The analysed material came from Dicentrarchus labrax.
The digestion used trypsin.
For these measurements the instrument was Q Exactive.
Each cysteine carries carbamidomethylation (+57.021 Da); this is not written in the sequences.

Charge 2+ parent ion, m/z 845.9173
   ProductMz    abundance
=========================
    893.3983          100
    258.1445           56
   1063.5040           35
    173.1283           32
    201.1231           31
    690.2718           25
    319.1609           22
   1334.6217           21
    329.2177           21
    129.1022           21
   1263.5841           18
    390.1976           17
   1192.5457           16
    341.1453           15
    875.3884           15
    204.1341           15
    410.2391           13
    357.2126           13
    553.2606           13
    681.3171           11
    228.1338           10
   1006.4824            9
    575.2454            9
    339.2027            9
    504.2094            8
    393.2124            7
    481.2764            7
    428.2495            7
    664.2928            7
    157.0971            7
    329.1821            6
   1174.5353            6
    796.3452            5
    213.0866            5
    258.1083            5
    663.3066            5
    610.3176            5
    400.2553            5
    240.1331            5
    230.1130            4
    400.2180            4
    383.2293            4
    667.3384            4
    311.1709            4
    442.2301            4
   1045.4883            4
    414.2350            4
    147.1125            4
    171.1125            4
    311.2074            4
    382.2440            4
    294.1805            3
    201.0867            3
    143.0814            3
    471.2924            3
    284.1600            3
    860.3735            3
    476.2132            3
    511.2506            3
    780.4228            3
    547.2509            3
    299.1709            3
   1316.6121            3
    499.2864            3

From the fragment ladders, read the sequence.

The precursor is at m/z 845.9173, its charge is 2+, and its neutral mass is 1689.820 Da.

y fragments, read from the C-terminus, starting with one water and one proton (19.018):
y1 147.1125: +128.0947 = K
y2 204.1341: +57.0216 = G
y3 319.1609: +115.0268 = D
y4 390.1976: +71.0367 = A
y5 553.2606: +163.0630 = Y
y6 681.3171: +128.0565 = Q
y7 796.3452: +115.0281 = D
y8 893.3983: +97.0531 = P
y9 1006.4824: +113.0841 = L/I
y10 1063.5040: +57.0216 = G
y11 1192.5457: +129.0417 = E
y12 1263.5841: +71.0384 = A
y13 1334.6217: +71.0376 = A
Intact peptide (MH+) less the final y ion: 356.21 = an unassigned stretch

Beginning at a proton (1.007), read the b ions from the N-terminus:
b2 201.1231: +200.1158 = a gap that may be L/I + S, or T + V (this step gives no order)
b3 258.1445: +57.0214 = G
b4 357.2126: +99.0681 = V
b5 428.2495: +71.0369 = A
b6 499.2864: +71.0369 = A

Partial sequence: [200.1158]GVAAEGLPDQYADGK. Leu and Ile weigh the same, so both are written L.

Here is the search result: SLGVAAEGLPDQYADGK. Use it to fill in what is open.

Gap 200.1158 -> SL (200.116)
The peptide's calculated mass is 1689.821 Da.

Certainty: 0.99
Fragment matches: 129.1022 -> y1-H2O; 143.0814 -> internal AA; 147.1125 -> y1; 157.0971 -> internal GV; 171.1125 -> internal LG; 173.1283 -> a2; 201.0867 -> internal AE; 201.1231 -> b2; 204.1341 -> y2; 213.0866 -> internal PD; 228.1338 -> internal GVA; 240.1331 -> b3-H2O; 258.1083 -> internal AEG; 258.1445 -> b3; 299.1709 -> internal GVAA; 319.1609 -> y3; 329.2177 -> a4; 339.2027 -> b4-H2O; 341.1453 -> internal PDQ; 357.2126 -> b4; 390.1976 -> y4; 400.2553 -> a5; 410.2391 -> b5-H2O; 428.2495 -> b5; 471.2924 -> a6; 481.2764 -> b6-H2O; 499.2864 -> b6; 504.2094 -> internal PDQY; 553.2606 -> y5; 575.2454 -> internal PDQYA; 610.3176 -> b7-H2O; 663.3066 -> y6-H2O; 664.2928 -> y6-NH3; 667.3384 -> b8-H2O; 681.3171 -> y6; 690.2718 -> internal PDQYAD; 780.4228 -> b9-H2O; 796.3452 -> y7; 875.3884 -> y8-H2O; 893.3983 -> y8; 1006.4824 -> y9; 1045.4883 -> y10-H2O; 1063.5040 -> y10; 1174.5353 -> y11-H2O; 1192.5457 -> y11; 1263.5841 -> y12; 1316.6121 -> y13-H2O; 1334.6217 -> y13